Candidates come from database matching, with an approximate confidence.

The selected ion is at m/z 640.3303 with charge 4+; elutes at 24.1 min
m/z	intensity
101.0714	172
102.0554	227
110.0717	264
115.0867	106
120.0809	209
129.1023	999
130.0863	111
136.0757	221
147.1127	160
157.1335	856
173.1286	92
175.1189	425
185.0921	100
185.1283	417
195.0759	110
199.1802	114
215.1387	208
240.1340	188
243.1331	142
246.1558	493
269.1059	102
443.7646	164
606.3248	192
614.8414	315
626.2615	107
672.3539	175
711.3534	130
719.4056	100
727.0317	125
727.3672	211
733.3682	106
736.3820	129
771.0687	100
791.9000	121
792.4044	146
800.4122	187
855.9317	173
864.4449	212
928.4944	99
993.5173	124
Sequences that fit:
1) ALIEM(ox)EKQQQDQVDRNIKEAR 99%
PTMs: oxidation on M5
Calculated monoisotopic mass: 2557.2918 Da
Precursor error: +0.1 ppm
Backbone bonds with an ion: 11 of 20
Stretches of unproven order: A1-L2, I3-E4, M5-E6, Q12-D14, R15-E19
Explained peaks: imm. Q (101.0714), imm. E (102.0554), a2 (157.1335), y1 (175.1189), b2 (185.1283), int. IE-CO (215.1387), int. IE (243.1331), y2 (246.1558), y7 2+ (443.7646), y10-NH3 2+ (606.3248), y10 2+ (614.8414), y11 2+ (672.3539), y17 3+ (711.3534), y12 2+ (736.3820), y13-NH3 2+ (791.9000), y13-NH3 2+ isotope (792.4044), y13 2+ (800.4122), y14-NH3 2+ (855.9317), y14 2+ (864.4449), y15 2+ (928.4944)

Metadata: The material is from Homo sapiens. Recorded for this sample: material: peripheral blood mononuclear cells; treatment: untreated control; extract: nuclear proteins; method: Q Exactive LC-MS/MS. Proteins were proteolysed with trypsin. Fragmentation used: HCD.